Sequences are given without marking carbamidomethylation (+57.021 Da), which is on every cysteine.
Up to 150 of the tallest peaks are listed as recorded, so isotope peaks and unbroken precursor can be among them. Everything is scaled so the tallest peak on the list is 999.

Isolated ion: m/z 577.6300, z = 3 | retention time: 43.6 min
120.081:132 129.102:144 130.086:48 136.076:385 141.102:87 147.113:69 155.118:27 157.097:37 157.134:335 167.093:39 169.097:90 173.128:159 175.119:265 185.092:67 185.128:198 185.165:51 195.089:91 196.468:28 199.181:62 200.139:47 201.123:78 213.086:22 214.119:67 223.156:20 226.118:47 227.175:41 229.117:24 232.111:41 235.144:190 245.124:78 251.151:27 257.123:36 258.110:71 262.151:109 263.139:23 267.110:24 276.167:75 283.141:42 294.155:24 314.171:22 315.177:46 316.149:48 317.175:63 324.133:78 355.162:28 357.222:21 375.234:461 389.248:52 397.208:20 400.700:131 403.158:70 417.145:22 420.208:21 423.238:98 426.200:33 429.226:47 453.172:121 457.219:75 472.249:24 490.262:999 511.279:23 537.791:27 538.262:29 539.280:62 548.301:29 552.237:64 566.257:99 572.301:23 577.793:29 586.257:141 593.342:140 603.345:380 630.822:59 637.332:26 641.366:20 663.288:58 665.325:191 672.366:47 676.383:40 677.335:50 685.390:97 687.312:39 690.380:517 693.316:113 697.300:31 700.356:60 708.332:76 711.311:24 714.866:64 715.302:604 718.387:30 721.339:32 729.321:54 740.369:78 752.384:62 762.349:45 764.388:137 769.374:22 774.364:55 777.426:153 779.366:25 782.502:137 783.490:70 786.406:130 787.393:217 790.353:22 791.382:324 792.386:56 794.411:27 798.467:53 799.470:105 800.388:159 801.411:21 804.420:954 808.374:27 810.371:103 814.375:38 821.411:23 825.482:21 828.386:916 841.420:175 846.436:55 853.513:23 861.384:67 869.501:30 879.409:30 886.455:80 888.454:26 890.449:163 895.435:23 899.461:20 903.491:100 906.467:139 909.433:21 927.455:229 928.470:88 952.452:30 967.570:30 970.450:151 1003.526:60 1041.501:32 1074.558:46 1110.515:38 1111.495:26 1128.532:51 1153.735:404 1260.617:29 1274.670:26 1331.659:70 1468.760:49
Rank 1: YVGHEEIVNSLDISR
Match confidence: confident
Mods: none | Molecular formula: C75H119N21O26 | Theoretical neutral mass: 1729.8635 Da | Precursor mass error: +2.7 ppm | Share of listed intensity explained: 54% | Bonds covered: 12 of 14 | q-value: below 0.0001 | Species: Sordaria macrospora | Order taken from the database: Y1-V2, G3-H4
Interpreted peaks: 175.119 y1, 262.151 y2, 375.234 y3, 490.262 y4, 603.345 y5, 690.380 y6, 804.420 y7, 903.491 y8, 1274.670 y11, 263.139 b2, 457.219 b4, 586.257 b5, 715.302 b6, 828.386 b7, 927.455 b8, 1041.501 b9, 1128.532 b10, 357.222 y3-H2O, 472.249 y4-H2O, 672.366 y6-H2O, 786.406 y7-H2O, 787.393 y7-NH3, 886.455 y8-NH3, 697.300 b6-H2O, 810.371 b7-H2O, 1110.515 b10-H2O, 1111.495 b10-NH3, 235.144 a2, 429.226 a4, 687.312 a6, 800.388 a7, 899.461 a8, 129.102 int. VG-CO, 157.097 int. VG, 167.093 int. GH-CO, 173.128 int. SL-CO, 195.089 int. GH, 201.123 int. SL, 214.119 int. VN, 229.117 int. LD, 267.110 int. HE, 294.155 int. VGH, 316.149 int. SLD, 324.133 int. GHE, 453.172 int. GHEE, 136.076 Y immonium
Probably co-isolated: ALETM(ox)GLFTR/2 at m/z 577.80, with 185.128 b2, 276.167 y2, 314.171 b3, 423.238 y3, 593.342 y5, 841.420 y7

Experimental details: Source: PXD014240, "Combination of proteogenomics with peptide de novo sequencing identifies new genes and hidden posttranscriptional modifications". Source species: Sordaria macrospora. The sample: strain: R19027 (wild type); genotype: wild type; genome: PRJNA391581; material: mycelium; time: 7 days; medium: BMM liquid medium; method: trypsin digestion, pH 8. Digestion was done with trypsin.